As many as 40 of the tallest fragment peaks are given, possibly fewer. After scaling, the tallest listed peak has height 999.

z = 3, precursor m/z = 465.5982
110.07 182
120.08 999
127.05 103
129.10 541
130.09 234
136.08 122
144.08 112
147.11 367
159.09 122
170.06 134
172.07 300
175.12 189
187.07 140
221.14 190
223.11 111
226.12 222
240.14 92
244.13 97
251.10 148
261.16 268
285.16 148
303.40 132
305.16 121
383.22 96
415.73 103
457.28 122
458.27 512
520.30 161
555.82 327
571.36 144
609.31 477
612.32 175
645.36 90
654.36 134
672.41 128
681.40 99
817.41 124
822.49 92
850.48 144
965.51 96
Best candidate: NGLATVRPEPVNK 0.99
Mass error: +3.6 ppm; Explained intensity: 33%; Cleavages seen: 6 of 12; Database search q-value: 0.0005; Order not fixed by the main ion series: N1-G2, T5-E9, P10-V11
Annotation: 129.10: y1-H2O | 147.11: y1 | 555.82: y10^2 | 172.07: b2 | 261.16: y2 | 130.09: y1-NH3 | 520.30: y9^2 | 285.16: b3 | 457.28: y4 | 144.08: a2 | 244.13: y2-NH3

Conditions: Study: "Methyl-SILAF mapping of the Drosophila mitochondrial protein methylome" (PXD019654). organism=Drosophila melanogaster. Digestion: trypsin. The experiment used HCD for fragmentation.